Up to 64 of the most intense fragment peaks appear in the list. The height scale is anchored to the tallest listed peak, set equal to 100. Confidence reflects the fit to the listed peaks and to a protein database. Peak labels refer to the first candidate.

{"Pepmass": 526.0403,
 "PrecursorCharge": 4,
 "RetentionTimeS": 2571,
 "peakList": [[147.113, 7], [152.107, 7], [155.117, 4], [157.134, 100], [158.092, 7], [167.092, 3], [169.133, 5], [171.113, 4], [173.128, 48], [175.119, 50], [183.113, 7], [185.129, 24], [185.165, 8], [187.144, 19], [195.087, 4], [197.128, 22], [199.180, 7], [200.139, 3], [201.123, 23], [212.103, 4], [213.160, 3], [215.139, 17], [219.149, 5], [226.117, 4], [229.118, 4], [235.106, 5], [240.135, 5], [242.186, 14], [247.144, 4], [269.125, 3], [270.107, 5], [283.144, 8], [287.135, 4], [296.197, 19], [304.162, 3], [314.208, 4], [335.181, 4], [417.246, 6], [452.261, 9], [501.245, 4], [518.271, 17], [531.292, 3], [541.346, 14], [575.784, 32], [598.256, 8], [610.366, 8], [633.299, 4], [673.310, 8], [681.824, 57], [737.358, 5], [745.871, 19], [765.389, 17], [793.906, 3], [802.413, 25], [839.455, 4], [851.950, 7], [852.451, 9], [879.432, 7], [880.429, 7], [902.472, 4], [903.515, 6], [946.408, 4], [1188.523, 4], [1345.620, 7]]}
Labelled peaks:
m/z 175.119: y1
m/z 304.162: y2
m/z 417.246: y3
m/z 531.292: y4
m/z 765.389: y6
m/z 879.432: y7
m/z 518.271: y8²⁺
m/z 575.784: y9²⁺
m/z 633.299: y10²⁺
m/z 681.824: y11²⁺
m/z 745.871: y12²⁺
m/z 802.413: y13²⁺
m/z 851.950: y14²⁺
m/z 902.472: y15²⁺
m/z 185.129: b2
m/z 158.092: y1-NH3
m/z 287.135: y2-NH3
m/z 1345.620: y11-NH3
m/z 673.310: y11-NH3²⁺
m/z 737.358: y12-NH3²⁺
m/z 793.906: y13-NH3²⁺
m/z 157.134: a2
m/z 173.128: int(TV-CO)
m/z 183.113: int(TV-H2O)
m/z 185.165: int(VL-CO)
m/z 187.144: int(LT-CO)
m/z 197.128: int(LT-H2O)
m/z 201.123: int(TV)
m/z 213.160: int(VL)
m/z 215.139: int(LT)
m/z 235.106: int(SF)
m/z 242.186: int(LK)
m/z 296.197: int(LTV-H2O)
m/z 314.208: int(LTV)
m/z 598.256: int(PDDRN)
m/z 852.451: y14²⁺+i
m/z 880.429: y7+i
Putative IDs:
1. AILTVLKPDDRNSFNLER (firm)
Modifications: none
Chemical formula: C92H153N27O29
Calculated monoisotopic mass: 2100.1328 Da
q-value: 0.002
Neutral mass: 2100.132 Da
Order taken from the database: A1-I2, S13-F14

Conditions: Proteins were subjected to digestion with trypsin. Fragmentation: HCD.